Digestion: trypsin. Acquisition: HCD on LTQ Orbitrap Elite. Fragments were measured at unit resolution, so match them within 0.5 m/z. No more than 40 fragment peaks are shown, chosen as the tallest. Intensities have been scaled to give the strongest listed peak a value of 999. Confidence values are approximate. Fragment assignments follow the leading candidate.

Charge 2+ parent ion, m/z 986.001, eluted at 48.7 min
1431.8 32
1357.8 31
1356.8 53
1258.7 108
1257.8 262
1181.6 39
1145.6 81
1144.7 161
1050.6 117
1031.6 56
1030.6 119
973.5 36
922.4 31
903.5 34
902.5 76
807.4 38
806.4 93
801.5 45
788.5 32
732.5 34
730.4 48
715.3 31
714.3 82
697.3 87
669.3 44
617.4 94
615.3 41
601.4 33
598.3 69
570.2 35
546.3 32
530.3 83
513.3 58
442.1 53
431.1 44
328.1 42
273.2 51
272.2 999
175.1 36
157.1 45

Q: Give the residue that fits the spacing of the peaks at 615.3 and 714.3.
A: The two peaks differ by 99.0; this matches valine (V), residue mass 99.1.

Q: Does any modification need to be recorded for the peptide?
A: The answer is no.

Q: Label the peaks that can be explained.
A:
ion	m/z
y1	175.1
y2 or b3	272.2
b6-NH3	598.3
b6	615.3
y5	617.4
b7-NH3	697.3
b7	714.3
b7 M+1	715.3
y6	730.4
y7	801.5
y8	902.5
y8 M+1	903.5
y9	973.5
y10	1030.6
y10 M+1	1031.6
y11	1144.7
y11 M+1	1145.6
y12	1257.8
y12 M+1	1258.7
y13	1356.8
y13 M+1	1357.8

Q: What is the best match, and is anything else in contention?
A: AISDNNVLNGATAIVMDPR (99%)